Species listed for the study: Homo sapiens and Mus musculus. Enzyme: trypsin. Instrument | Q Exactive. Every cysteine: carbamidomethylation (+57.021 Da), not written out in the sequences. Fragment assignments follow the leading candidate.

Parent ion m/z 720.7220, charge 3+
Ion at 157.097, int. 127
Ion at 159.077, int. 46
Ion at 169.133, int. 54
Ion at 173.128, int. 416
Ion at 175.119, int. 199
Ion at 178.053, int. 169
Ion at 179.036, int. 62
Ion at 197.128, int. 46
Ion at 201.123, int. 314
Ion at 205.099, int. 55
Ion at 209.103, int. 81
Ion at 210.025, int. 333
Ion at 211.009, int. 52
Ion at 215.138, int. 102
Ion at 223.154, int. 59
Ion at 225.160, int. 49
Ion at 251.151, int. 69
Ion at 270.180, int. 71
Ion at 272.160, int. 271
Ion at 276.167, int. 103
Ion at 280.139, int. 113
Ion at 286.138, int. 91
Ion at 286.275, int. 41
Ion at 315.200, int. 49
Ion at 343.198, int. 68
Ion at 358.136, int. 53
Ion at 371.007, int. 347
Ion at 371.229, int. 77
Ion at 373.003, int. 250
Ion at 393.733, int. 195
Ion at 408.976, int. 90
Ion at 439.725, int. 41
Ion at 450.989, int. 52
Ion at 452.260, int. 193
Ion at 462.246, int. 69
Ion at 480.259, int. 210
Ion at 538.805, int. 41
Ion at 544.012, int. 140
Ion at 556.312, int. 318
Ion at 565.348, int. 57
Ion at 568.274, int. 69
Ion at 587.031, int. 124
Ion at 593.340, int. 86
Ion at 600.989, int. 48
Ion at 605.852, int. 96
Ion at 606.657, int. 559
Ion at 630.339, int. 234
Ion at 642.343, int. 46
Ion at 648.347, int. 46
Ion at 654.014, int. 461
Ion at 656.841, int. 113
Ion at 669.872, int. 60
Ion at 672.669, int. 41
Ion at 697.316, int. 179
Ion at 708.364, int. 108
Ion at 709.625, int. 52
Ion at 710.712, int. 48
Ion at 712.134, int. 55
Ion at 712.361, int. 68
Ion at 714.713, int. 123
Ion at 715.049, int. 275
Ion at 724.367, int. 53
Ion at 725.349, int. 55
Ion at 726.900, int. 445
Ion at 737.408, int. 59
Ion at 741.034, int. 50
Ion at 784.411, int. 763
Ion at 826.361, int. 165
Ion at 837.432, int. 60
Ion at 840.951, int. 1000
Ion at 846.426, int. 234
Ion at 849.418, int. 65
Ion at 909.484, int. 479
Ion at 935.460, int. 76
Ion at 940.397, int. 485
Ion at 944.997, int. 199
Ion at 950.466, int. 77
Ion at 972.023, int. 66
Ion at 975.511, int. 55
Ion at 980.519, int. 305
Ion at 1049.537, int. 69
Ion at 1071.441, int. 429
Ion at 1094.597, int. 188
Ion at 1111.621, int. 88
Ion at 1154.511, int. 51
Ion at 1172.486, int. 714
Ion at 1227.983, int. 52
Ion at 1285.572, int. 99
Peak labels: 840.951 y15++, 784.411 y14++, 909.484 y16++, 654.014 y18+++, 726.900 y13++, 173.128 a2, 556.312 y10++, 201.123 b2, 980.519 y18++, 715.049 precursor-NH3+++, 272.160 b3, 630.339 y17+++, 480.259 b5, 175.119 y1, 944.997 y17++, 393.733 y7++, 452.260 a5, 1094.597 y10-NH3, 714.713 precursor-H2O+++, 280.139 internal AAH, 708.364 b7, 605.852 y11++, 1111.621 y10, 593.340 b6, 209.103 internal AH, 950.466 b9, 251.151 internal HL, 462.246 b5-H2O, 1049.537 b10, 343.198 b4, 669.872 y12++, 223.154 internal HL-CO, 565.348 a6, 169.133 internal VP-CO, 358.136 internal DNQ, 315.200 a4, 197.128 internal VP
Shortlist:
1. SIAAHLDNQVPVESPRAISR | 99%
Chemical formula: C92H154N30O30
Calculated mass: 2159.1447 Da
Error: -0.3 ppm
Intensity explained: 55%
Bonds covered: 11 of 19
Observed mass: 2159.144 Da
Peptide ends: one end was not made by the enzyme
Stretches of unproven order: S1-I2, P11-E13, S14-S19